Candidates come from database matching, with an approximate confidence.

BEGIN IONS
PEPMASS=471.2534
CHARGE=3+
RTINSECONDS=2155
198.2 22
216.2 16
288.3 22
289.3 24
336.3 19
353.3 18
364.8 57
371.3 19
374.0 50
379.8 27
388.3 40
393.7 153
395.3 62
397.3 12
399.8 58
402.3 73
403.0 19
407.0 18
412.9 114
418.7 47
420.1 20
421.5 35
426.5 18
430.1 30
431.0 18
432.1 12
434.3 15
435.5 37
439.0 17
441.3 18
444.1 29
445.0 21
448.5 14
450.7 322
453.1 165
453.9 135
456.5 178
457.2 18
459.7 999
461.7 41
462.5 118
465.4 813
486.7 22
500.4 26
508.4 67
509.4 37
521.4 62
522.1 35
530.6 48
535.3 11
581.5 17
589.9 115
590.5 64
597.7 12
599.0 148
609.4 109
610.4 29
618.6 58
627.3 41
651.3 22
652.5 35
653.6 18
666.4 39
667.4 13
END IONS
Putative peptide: [Carbamidomethyl]-TGHSLLHTLYGR, 70% or TGH[Carbamidomethyl]SLLHTLYGR, 10%
The doubt is over which residue is modified.
Fragment ions under the best match: 395.3 is y3 +YGR; 508.4 is y4 +L; 609.4 is y5 +T; 374.0 is y6^2 +H; 599.0 is y10^2; 666.4 is b6; 453.1 is b8^2 +HT; 589.9 is y10-H2O^2; 465.4 is p-H2O^3; 610.4 is y5 iso1; 667.4 is b6 iso1

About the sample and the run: The sample was obtained from Mus musculus. Experimental condition: material: heart ventricle lysate; treatment: no antibody (beads only). Digested with trypsin. Acquired on LTQ Orbitrap Discovery with CID. Fragment masses are of low resolution, good to about 0.5 m/z.